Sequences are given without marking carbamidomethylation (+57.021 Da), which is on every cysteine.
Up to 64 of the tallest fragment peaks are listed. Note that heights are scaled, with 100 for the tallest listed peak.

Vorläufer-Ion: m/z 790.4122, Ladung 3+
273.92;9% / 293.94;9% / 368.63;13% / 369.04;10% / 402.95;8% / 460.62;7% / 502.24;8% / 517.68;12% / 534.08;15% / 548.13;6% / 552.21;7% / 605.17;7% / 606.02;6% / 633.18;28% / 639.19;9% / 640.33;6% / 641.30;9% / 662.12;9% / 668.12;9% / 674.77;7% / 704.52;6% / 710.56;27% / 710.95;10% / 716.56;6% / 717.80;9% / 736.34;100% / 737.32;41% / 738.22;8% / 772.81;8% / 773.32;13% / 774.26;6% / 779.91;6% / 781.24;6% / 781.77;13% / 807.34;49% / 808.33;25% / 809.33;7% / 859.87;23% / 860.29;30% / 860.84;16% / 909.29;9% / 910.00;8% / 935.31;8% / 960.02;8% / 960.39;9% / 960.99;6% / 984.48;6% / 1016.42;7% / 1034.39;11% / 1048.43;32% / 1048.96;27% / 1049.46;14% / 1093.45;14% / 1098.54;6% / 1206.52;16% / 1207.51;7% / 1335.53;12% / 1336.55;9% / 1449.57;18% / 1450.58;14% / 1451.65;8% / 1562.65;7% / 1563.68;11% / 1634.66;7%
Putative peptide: (pyro)-QEPLTVFHSALENIAPHVEVR, probability 99%
Formula: C107H165N29O32
Precursor error: -1.2 ppm
Matched intensity: 69%
Bond coverage: 17 of 20
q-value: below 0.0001
Neutral mass: 2368.215 Da
Matched peaks:
273.92;9% none / 293.94;9% none / 368.63;13% y6 2+ / 369.04;10% none / 402.95;8% none / 460.62;7% y8 2+ / 502.24;8% y4 / 517.68;12% y9 2+ / 534.08;15% b5-H2O / 548.13;6% none / 552.21;7% b5 / 605.17;7% none / 606.02;6% none / 633.18;28% b6-H2O / 639.19;9% y5 / 640.33;6% none / 641.30;9% none / 662.12;9% none / 668.12;9% b12 2+ / 674.77;7% y12 2+ / 704.52;6% none / 710.56;27% y19 3+ / 710.95;10% none / 716.56;6% none / 717.80;9% y13 2+ / 736.34;100% y6 / 737.32;41% y6 M+1 / 738.22;8% none / 772.81;8% b14-H2O 2+ / 773.32;13% none / 774.26;6% none / 779.91;6% none / 781.24;6% b7-NH3 / 781.77;13% b14 2+ / 807.34;49% y7 / 808.33;25% y7 M+1 / 809.33;7% none / 859.87;23% none / 860.29;30% y15 2+ / 860.84;16% none / 909.29;9% y16 2+ / 910.00;8% none / 935.31;8% b8 / 960.02;8% none / 960.39;9% y17 2+ / 960.99;6% none / 984.48;6% b18 2+ / 1016.42;7% none / 1034.39;11% y9 / 1048.43;32% b19 2+ / 1048.96;27% none / 1049.46;14% none / 1093.45;14% b10 / 1098.54;6% b20 2+ / 1206.52;16% b11 / 1207.51;7% b11 M+1 / 1335.53;12% b12 / 1336.55;9% b12 M+1 / 1449.57;18% b13 / 1450.58;14% b13 M+1 / 1451.65;8% none / 1562.65;7% b14 / 1563.68;11% none / 1634.66;7% none

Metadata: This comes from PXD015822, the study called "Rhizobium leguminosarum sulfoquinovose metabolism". This one is from Rhizobium cf. leguminosarum. Experimental condition: material: whole cell lysate; treatment: sulfoquinovose. Protein digestion was performed with trypsin. The measurements used LTQ Orbitrap Elite as the mass spectrometer and CID for fragmentation. Fragment tolerance: 0.5 m/z.